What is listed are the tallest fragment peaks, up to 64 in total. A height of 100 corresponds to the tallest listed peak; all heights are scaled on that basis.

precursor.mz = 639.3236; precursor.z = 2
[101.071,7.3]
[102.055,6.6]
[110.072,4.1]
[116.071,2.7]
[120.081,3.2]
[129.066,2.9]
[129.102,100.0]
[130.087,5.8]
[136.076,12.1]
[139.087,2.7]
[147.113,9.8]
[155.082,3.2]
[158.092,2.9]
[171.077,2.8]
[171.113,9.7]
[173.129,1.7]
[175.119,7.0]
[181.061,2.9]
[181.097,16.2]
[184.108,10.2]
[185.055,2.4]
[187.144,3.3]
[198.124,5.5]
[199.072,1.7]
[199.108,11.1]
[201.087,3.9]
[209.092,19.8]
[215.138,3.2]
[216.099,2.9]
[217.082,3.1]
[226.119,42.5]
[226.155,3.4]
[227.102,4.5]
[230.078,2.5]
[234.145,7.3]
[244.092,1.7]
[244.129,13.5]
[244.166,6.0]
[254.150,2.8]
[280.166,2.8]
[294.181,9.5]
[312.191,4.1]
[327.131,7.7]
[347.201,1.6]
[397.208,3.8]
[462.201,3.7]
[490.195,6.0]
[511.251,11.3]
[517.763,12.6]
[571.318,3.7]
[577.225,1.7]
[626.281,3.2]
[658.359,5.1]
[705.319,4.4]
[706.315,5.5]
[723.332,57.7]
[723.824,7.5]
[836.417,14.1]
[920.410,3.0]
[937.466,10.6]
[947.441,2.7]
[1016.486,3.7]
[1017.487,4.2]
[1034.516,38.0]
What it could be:
  DKPTLPDNYSK (0.99)
Modified residues: none
Formula: C56H88N14O20
Monoisotopic mass: 1276.6299 Da
Precursor error: +2.1 ppm
Share of listed intensity explained: 74%
Measured neutral mass: 1276.633 Da
Identified fragments:
* 147.113 = y1
* 234.145 = y2
* 397.208 = y3
* 511.251 = y4
* 626.281 = y5
* 723.332 = y6
* 836.417 = y7
* 937.466 = y8
* 1034.516 = y9
* 517.763 = y9^2+
* 244.129 = b2
* 129.102 = y1-18
* 130.087 = y1-17
* 705.319 = y6-18
* 1017.487 = y9-17
* 226.119 = b2-18
* 227.102 = b2-17
* 171.113 = PT-28 internal
* 181.097 = PT-18 internal
* 187.144 = TL-28 internal
* 199.108 = PT internal
* 215.138 = TL internal
* 226.155 = KP internal
* 230.078 = DN internal
* 294.181 = PTL-18 internal
* 312.191 = PTL internal
* 327.131 = PDN internal
* 490.195 = PDNY internal
* 577.225 = PDNYS internal
* 136.076 = Y immonium

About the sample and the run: Sample origin: Drosophila melanogaster. The study asks how piRNA precursors from dual-strand clusters in Drosophila ovaries are exported from the nucleus, and identifies Bootlegger and Nxf3 as required factors. Nxf3 was immunoprecipitated from wild-type ovaries and its co-purifying proteins were identified by mass spectrometry. Enzyme: trypsin. The peptide ions were fragmented by HCD; the mass spectrometer was Q Exactive HF.